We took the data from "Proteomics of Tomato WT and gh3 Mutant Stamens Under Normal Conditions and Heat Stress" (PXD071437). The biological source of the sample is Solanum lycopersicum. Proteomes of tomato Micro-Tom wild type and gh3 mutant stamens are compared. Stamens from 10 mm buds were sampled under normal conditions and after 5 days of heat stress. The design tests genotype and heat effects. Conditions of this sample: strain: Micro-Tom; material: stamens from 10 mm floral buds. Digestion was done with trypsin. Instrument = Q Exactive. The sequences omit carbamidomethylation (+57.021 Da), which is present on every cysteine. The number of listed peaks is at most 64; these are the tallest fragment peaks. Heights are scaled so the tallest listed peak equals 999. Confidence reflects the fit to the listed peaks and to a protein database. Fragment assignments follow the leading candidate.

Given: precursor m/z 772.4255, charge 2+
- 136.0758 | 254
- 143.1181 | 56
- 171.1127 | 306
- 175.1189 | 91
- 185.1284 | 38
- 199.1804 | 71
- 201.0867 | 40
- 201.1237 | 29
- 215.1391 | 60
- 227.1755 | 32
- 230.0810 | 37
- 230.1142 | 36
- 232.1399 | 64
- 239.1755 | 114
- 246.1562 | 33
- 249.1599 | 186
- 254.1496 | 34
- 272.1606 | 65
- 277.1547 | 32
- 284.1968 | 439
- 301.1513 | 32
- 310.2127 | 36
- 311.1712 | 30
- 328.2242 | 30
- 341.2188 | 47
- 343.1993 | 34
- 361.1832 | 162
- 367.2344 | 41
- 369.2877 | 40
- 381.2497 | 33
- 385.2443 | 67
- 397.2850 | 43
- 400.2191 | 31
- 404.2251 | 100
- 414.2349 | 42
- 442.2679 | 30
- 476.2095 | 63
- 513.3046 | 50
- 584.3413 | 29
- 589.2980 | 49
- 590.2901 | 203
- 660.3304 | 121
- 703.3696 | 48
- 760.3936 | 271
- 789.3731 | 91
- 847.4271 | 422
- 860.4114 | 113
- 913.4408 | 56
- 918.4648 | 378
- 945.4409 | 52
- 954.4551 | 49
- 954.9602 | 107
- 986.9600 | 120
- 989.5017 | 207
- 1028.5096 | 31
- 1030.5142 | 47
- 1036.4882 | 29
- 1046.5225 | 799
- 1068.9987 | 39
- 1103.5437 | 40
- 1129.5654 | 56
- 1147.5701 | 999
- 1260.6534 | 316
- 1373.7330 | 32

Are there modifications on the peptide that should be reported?
Modifications to report: none.

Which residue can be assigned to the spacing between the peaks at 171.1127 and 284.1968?
For a gap of 113.0841, the match is leucine or isoleucine (L/I), with residue mass 113.0841.

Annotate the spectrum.
- y1 +R, 175.12
- y2 +A, 246.16
- y4 +AS, 404.23
- y6 +GE, 590.29
- y7 +I, 703.37
- y8 +G, 760.39
- y9 +S, 847.43
- y10 +A, 918.46
- y11 +A, 989.50
- y12 +G, 1046.52
- y13 +T, 1147.57
- y14 +I, 1260.65
- y15 +I, 1373.73
- b2 +VA, 171.11
- b3 +I, 284.20
- b4 +I, 397.29
- y12-H2O, 1028.51
- y13-H2O, 1129.57
- a2, 143.12
- a4, 369.29
- internal AI, 185.13
- internal II-CO, 199.18
- internal EA, 201.09
- internal IT, 215.14
- internal II, 227.18
- internal TGA, 230.11
- internal ITG-H2O, 254.15
- internal ITG, 272.16
- internal TGAA, 301.15
- internal IIT-H2O, 310.21
- internal IIT, 328.22
- internal ITGA, 343.20
- internal IITG, 385.24

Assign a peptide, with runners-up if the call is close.
VAIITGAASGIGEASAR, 99%
Another precursor seems to contribute: LYM[+15.9949]EARPM[+15.9949]EEGLAEAIDEGR (3+, m/z 771.36): y2 232.14, b2 277.15, y3 361.18, y4 476.21, y5 589.30, y6 660.33, y7 789.37, y8 860.41, y10 1030.51